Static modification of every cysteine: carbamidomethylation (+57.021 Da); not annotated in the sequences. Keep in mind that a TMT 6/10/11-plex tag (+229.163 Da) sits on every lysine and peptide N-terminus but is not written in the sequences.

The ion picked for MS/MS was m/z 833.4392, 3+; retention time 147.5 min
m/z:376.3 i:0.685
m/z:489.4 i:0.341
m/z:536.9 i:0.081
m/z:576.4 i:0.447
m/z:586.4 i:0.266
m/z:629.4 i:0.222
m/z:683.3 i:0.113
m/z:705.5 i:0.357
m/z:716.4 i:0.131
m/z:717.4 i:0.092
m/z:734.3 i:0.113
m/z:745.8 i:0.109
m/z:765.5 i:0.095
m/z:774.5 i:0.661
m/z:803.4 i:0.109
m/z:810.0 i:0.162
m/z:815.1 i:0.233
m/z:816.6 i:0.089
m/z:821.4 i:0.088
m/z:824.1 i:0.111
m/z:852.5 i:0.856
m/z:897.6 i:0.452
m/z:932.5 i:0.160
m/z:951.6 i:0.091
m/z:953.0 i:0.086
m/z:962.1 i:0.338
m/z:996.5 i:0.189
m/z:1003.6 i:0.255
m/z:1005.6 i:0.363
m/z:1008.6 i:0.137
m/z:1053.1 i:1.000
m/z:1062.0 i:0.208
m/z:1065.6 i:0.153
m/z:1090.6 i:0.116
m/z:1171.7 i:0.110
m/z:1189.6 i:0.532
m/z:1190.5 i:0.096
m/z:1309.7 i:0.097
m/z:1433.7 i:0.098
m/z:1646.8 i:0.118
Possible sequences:
#1 SQALSSEASVDEGGVFESLK - firm
Elemental formula: C102[13C]8H178N24[15N]2O39 | Precursor error: +0.2 ppm | Bonds covered: 15 of 19 | Observed mass: 2497.296 Da | Residues the ladder does not order: S1-L4, D11-E12
Fragment annotation:
b19-18(2+): 1053.1
y5: 852.5
y1: 376.3
b14(2+): 774.5
b10: 1189.6
b16(2+): 897.6
y3: 576.4
b18(2+): 1005.6
y4: 705.5
y2: 489.4
b17(2+): 962.1
b10-18(2+): 586.4
b8: 1003.6
b15-18(2+): 815.1
b4: 629.4
b19(2+): 1062.0
b18-18(2+): 996.5
b7: 932.5
y8: 1065.6
y7: 1008.6
b5: 716.4
b15: 1646.8
b9: 1090.6
b15(2+): 824.1
b10-18: 1171.7
b13(2+): 745.8
b6: 803.4
b12: 1433.7
y10: 1309.7
b10 iso1: 1190.5
b14-18(2+): 765.5
y6: 951.6
b17-18(2+): 953.0

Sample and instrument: The sample comes from Homo sapiens. Conditions of this sample: run type: fraction series; strain: Jurkat; material: cells; health: T-cell acute lymphoblastic leukemia cell line; time: 4 hours; tmt channels: vehicle (DMSO) x3, ALV1 1 µM, ALV2 1 µM; fraction: 7. The peptides result from digestion with trypsin. The spectra come from Orbitrap Fusion Lumos, and fragmentation was by CID. Expect fragment mass errors of up to 0.5 m/z.